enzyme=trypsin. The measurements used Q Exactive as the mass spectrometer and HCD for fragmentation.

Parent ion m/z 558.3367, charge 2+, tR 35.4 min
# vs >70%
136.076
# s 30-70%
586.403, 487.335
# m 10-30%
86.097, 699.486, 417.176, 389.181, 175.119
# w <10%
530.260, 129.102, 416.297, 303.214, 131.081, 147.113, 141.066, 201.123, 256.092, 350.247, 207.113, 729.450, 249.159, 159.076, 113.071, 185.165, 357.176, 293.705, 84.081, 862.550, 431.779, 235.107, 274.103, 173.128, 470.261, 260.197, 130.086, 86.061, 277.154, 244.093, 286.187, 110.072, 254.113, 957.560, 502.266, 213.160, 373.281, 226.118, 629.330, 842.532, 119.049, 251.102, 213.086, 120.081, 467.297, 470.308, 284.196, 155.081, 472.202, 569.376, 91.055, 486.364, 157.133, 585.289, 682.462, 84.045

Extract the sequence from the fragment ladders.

The precursor appears at m/z 558.3367 with charge 2+; its neutral mass is 1114.659 Da.

y series, reading in from the C-terminus, initial value water plus a proton (19.018):
y1 175.119: +156.101 = R
y2 303.214: +128.095 = K
y3 416.297: +113.083 = L/I
y4 487.335: +71.038 = A
y5 586.403: +99.068 = V
y6 699.486: +113.083 = L/I
y7 862.550: +163.064 = Y
From the last y ion to the intact peptide (MH+): 253.12 = an unassigned stretch

b ladder from the N-terminus, baseline proton = 1.007:
b(n) 254.113: +253.106 = an unassigned stretch
b(n) 417.176: +163.063 = Y
b(n) 530.260: +113.084 = L/I
b(n) 629.330: +99.070 = V

So far the sequence reads {253.106}YLVALKR, with masses in place of the unread parts. Mass does not tell L from I, so L stands for either.

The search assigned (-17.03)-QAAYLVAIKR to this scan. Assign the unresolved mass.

The gap of 253.106 is (-17.03)-QAA, calculated 253.106.
Total: 1114.650 Da calculated, 1114.659 Da from the precursor.

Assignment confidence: 0.90
Assigned peaks: 136.076 is Imm-Y; 586.403 is y_5+; 487.335 is y_4+; 86.097 is Imm-L/I; 699.486 is y_6+; 417.176 is b_4+; 389.181 is a_4+; 175.119 is y_1+; 530.260 is b_5+; 416.297 is y_3+; 303.214 is y_2+; 350.247 is y_6++; 207.113 is int. AY-CO; 249.159 is int. YL-CO; 185.165 is int. LV-CO; 293.705 is y_5++; 84.081 is Imm-K-NH3; 862.550 is y_7+; 431.779 is y_7++; 235.107 is int. AY; 277.154 is int. YL; 286.187 is y_2-NH3+; 254.113 is b_3+; 502.266 is a_5+; 213.160 is int. LV; 226.118 is a_3+; 629.330 is b_6+; 467.297 is y_8++; 470.308 is y_4-NH3+; 284.196 is int. LVA; 155.081 is a_2+; 569.376 is y_5-NH3+; 682.462 is y_6-NH3+; 84.045 is a_1+